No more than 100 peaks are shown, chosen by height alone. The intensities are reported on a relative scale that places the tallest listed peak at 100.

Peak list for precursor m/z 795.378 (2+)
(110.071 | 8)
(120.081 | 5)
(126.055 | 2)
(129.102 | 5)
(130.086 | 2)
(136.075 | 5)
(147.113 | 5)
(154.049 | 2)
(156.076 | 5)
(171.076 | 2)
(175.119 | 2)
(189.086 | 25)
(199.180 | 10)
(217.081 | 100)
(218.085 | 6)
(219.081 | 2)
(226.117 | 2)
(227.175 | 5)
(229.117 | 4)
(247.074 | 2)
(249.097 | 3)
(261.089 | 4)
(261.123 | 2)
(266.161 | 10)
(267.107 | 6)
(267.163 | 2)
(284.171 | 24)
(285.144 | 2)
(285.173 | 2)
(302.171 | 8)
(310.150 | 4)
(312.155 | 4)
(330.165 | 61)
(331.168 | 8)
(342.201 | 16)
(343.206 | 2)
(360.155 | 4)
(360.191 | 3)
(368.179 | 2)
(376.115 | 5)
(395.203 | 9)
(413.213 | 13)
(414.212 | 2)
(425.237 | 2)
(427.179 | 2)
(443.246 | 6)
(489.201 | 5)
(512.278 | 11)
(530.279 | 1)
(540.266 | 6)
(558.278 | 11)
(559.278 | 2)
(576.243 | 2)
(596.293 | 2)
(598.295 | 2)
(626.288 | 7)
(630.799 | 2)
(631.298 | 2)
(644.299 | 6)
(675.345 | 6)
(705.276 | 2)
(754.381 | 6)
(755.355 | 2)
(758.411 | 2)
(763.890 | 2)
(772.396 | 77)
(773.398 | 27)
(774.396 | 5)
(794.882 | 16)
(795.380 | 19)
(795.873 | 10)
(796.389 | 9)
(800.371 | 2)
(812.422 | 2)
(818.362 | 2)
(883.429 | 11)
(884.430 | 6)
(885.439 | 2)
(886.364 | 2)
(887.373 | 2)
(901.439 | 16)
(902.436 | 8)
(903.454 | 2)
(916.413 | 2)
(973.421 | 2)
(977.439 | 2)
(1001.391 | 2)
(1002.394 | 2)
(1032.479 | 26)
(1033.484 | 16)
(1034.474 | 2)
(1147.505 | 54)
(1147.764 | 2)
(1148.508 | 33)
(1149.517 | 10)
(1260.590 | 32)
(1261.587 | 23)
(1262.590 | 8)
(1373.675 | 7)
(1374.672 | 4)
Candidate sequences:
* SEILDMEPYVEHK - very high, 99%
Explained intensity: 88%
Bond coverage: 11 of 12
Protein: Ubiquitin carboxyl-terminal hydrolase 48 (USP48, Q86UV5)
Organism: Homo sapiens
Precursor neutral mass: 1588.741 Da
Residues whose order the peaks leave open: S1-E2
What each peak is: 110.07 = immonium H, 129.10 = y1-H2O, 130.09 = y1-NH3, 136.08 = immonium Y, 147.11 = y1, 189.09 = a2, 199.18 = internal IL-CO, 217.08 = b2, 218.09 = b2 13C, 219.08 = internal DM-CO, 227.18 = internal IL, 229.12 = internal LD, 247.07 = internal DM, 249.10 = internal EH-H2O, 261.09 = internal ME, 261.12 = internal PY, 266.16 = y2-H2O, 267.11 = internal EH, 267.16 = y2-H2O 13C, 284.17 = y2, 285.17 = y2 13C, 302.17 = a3, 312.16 = b3-H2O, 330.17 = b3, 331.17 = b3 13C, 342.20 = internal ILD, 343.21 = internal ILD 13C, 360.16 = internal LDM, 360.19 = internal PYV, 376.12 = internal DME, 395.20 = y3-H2O, 413.21 = y3, 414.21 = y3 13C, 425.24 = b4-H2O, 443.25 = b4, 489.20 = internal LDME, 512.28 = y4, 530.28 = a5, 540.27 = b5-H2O, 558.28 = b5, 559.28 = b5 13C, 626.29 = internal PYVEH, 630.80 = y10²⁺, 631.30 = y10²⁺ 13C, 675.35 = y5, 754.38 = y6-H2O, 772.40 = y6, 773.40 = y6 13C, 774.40 = y6 13C2, 795.38 = p²⁺, 818.36 = b7, 883.43 = y7-H2O, 884.43 = y7-H2O 13C, 885.44 = y7-H2O 13C2, 901.44 = y7, 902.44 = y7 13C, 1032.48 = y8, 1033.48 = y8 13C, 1147.51 = y9, 1148.51 = y9 13C, 1149.52 = y9 13C2, 1260.59 = y10, 1261.59 = y10 13C, 1262.59 = y10 13C2, 1373.68 = y11, 1374.67 = y11 13C

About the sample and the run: Taxon: Homo sapiens. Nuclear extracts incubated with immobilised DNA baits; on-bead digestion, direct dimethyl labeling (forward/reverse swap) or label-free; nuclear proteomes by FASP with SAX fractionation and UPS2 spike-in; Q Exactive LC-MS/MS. Recorded for this sample: strain: K562; treatment: none (nuclear proteome); extract: nuclear extract, FASP digest; method: label-free, SAX fractionation; fraction: SAX pH 4. Fragmentation used: HCD.